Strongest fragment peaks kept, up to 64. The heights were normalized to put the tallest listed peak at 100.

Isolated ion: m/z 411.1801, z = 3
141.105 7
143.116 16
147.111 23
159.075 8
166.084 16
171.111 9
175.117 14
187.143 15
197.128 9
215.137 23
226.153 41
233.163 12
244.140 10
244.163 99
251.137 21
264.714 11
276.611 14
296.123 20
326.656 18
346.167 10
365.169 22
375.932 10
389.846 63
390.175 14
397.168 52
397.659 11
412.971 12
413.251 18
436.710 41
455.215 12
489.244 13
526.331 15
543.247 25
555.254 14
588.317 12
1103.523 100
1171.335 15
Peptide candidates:
1. M[Oxidation]PDM[Oxidation]HVNMPK | confident
Modifications: oxidation on M1 and oxidation on M4; Elemental formula: C50H82N14O16S3; Theoretical neutral mass: 1230.5195 Da; Cleavages seen: 5 of 9; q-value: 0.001; Neutral mass: 1230.518 Da
Assignments: y1 147.111; y2-H2O 226.153; y2 244.163; b3-CH4SO 296.123; precursor-CH4SO^3+ 389.846; y7^2+ 436.710; y4 489.244; y5 588.317

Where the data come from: Source species: Homo sapiens. Experimental condition: strain: HCT116; material: cells; treatment: doxorubicin and biotin; dose: doxorubicin 1 µM; biotin 50 µM; time: 24 h; medium: McCoy's 5A with dialyzed FBS; extract: streptavidin enrichment of biotinylated proteins. Digestion protease: trypsin. Measured on Q Exactive. Fragment m/z values are singly charged equivalents where a charge could be assigned, and as recorded otherwise.